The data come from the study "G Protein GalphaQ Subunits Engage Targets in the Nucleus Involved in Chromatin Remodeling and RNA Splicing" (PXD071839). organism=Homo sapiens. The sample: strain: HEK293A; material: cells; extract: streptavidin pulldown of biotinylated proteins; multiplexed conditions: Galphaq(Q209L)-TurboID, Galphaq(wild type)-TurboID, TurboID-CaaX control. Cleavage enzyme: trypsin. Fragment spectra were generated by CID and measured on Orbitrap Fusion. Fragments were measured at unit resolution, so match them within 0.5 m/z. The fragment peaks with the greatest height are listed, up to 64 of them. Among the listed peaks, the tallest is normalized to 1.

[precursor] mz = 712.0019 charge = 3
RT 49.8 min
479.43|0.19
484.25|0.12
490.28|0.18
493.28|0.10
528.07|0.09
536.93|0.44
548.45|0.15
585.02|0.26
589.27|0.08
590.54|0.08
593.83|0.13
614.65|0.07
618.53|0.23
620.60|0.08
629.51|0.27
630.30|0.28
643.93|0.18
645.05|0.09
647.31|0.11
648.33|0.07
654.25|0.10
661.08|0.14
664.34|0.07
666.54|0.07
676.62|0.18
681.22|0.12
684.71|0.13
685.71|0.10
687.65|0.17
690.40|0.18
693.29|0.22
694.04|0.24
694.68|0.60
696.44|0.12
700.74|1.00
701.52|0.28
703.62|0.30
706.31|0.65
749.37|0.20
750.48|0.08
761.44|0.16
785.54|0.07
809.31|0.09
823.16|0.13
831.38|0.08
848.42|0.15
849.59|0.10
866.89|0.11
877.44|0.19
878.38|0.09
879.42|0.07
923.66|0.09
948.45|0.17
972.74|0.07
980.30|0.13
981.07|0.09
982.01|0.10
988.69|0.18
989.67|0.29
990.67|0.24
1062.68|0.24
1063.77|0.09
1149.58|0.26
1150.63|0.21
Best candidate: [TMTpro]-NEVNSHSNAQC[Carbamidomethyl]VSNNR
Conf.: confident
Molecular formula: C77[13C]7H137N29[15N]2O32S; Theoretical neutral mass: 2132.9942 Da; Precursor mass error: -4.8 ppm; Share of listed intensity explained: 40%; Bonds covered: 11 of 15; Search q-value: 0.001; From protein: Pericentriolar material 1 protein (PCM1, Q15154); Position in protein: 558-573; Organism: Homo sapiens; Peptide ends: one end was not made by the enzyme; Residues whose order the peaks leave open: N1-V3, S13-N14, N15-R16
Labelled peaks: y4 490.28; b6++ 493.28; b7++ 536.93; b8-H2O++ 585.02; y5 589.27; b8++ 593.83; b9-H2O++ 620.60; b9++ 629.51; y11++ 643.93; b3 647.31; b10++ 693.29; precursor-H2O+++ 706.31; y6 749.37; y6 iso1 750.48; b4 761.44; b12++ 823.16; b5-NH3 831.38; b5 848.42; b5 iso1 849.59; y7 877.44; y7 iso1 878.38; b14++ 923.66; y8 948.45; y10 1149.58; y10 iso1 1150.63